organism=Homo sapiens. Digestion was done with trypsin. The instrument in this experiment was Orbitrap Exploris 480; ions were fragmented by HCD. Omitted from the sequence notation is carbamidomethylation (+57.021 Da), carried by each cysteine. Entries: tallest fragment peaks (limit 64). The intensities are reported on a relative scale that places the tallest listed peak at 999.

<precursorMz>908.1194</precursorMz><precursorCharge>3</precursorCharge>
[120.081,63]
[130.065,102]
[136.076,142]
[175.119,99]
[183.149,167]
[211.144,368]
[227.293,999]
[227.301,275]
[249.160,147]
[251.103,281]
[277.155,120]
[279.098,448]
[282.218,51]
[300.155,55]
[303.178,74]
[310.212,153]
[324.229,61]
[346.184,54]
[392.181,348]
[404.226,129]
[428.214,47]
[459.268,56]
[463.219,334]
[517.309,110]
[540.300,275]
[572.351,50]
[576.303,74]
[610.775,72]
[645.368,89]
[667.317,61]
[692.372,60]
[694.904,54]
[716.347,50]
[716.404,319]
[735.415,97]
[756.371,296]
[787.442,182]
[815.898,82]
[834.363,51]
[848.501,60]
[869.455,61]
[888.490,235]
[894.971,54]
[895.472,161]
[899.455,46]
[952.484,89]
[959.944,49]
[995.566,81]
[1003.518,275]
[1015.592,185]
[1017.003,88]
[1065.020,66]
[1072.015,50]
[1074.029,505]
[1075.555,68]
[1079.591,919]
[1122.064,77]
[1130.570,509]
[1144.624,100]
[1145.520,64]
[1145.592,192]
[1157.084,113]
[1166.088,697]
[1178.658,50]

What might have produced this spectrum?
DYIALNEDLRSWTAADTAAQITQR
Estimated probability: 99%

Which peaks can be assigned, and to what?
imm. Y 136.08
y1 175.12
int YI-CO 249.16
a2 251.10
int YI 277.16
b2 279.10
y2 303.18
b3 392.18
y3 404.23
int ALNE 428.21
b4 463.22
y4 517.31
b5 576.30
y5 645.37
y6 716.40
y7 787.44
b14-H2O²⁺ 815.90
y8 888.49
y16²⁺ 894.97
y17²⁺ 952.48
b17-NH3²⁺ 959.94
y9 1003.52
y18²⁺ 1017.00
y19-H2O²⁺ 1065.02
y19²⁺ 1074.03
y20-NH3²⁺ 1122.06
y20²⁺ 1130.57
y11 1145.59
y21-H2O²⁺ 1157.08
y21²⁺ 1166.09

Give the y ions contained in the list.
y1, y2, y3, y4, y5, y6, y7, y8, y9, y11, y16, y17, y18, y19, y20 and y21.

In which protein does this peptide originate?
HLA class I histocompatibility antigen, B alpha chain (HLA-B, P01889), residues 146 to 169; it is shared, with other genes numbering 1.

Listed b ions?
b2, b3, b4 and b5.